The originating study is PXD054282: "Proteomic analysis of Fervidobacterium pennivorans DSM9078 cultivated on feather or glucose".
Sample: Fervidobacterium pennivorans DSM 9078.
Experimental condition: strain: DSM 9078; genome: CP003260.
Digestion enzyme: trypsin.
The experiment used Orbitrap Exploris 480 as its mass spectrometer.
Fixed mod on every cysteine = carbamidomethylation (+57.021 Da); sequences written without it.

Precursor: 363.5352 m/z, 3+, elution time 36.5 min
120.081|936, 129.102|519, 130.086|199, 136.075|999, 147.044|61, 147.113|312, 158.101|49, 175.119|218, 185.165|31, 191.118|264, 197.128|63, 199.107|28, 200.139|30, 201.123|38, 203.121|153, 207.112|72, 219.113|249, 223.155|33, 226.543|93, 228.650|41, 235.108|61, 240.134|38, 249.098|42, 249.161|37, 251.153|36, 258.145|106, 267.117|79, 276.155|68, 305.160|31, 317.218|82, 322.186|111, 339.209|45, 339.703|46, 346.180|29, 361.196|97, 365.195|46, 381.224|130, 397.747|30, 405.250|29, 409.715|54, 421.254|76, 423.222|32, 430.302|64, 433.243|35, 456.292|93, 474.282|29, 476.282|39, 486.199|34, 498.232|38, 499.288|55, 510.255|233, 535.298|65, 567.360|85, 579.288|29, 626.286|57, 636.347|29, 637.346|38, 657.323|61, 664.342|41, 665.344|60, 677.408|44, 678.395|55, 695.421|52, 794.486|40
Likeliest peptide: YMVQHIGLK
ID confidence: 99%
Modified residues: none
Chemical formula: C50H81N13O12S
Precursor mass error: -1.0 ppm
Share of listed intensity explained: 39%
Bond coverage: 6 of 8
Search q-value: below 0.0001
Protein match: Methionine synthase (Ferpe_0975, H9UC42)
Residues: 292-300
Organism: Fervidobacterium pennivorans
Neutral mass: 1087.584 Da
Order not fixed by the main ion series: Y1-M2, G7-L8
Matched peaks: y1-H2O+ = 129.10, y1-NH3+ = 130.09, Y immonium = 136.08, y1+ = 147.11, a2+ = 267.12, y3+ = 317.22, y6-NH3++ = 339.70, VQH internal = 365.20, y7++ = 397.75, HIGL internal = 421.25, y4+ = 430.30, y5+ = 567.36, y6-NH3+ = 678.40, y6+ = 695.42, y7+ = 794.49